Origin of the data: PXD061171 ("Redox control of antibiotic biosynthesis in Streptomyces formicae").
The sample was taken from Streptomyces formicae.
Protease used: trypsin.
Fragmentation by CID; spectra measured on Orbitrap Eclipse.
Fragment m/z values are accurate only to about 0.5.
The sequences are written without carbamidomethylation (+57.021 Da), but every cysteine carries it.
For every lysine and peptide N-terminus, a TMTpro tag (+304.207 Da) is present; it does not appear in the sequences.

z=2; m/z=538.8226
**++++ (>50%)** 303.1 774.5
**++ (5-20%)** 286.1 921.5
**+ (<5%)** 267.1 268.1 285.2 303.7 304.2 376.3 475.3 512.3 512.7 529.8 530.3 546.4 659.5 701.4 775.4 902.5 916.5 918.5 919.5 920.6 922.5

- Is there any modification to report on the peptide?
  No, nothing to report.

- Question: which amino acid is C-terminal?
  It is arginine (R).

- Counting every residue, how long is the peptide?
  7 residues long.

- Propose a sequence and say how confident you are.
  1) AVALDQR [0.99]

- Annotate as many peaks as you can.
  y2-H2O at 285.2 | y2-NH3 at 286.1 | y2 at 303.1 | b1 at 376.3 | b2 at 475.3 | p-H2O++ at 529.8 | b3 at 546.4 | b4 at 659.5 | b5 at 774.5 | b5 isotope at 775.4 | b6 at 902.5

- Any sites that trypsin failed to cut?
  None were missed.

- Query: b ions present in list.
  b1, b2, b3, b4, b5 and b6.

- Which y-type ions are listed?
  y2.

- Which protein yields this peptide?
  Alpha/beta hydrolase (J4032_33970, A0ABY3WT20), residues 62 to 68 (shared; other genes: 1).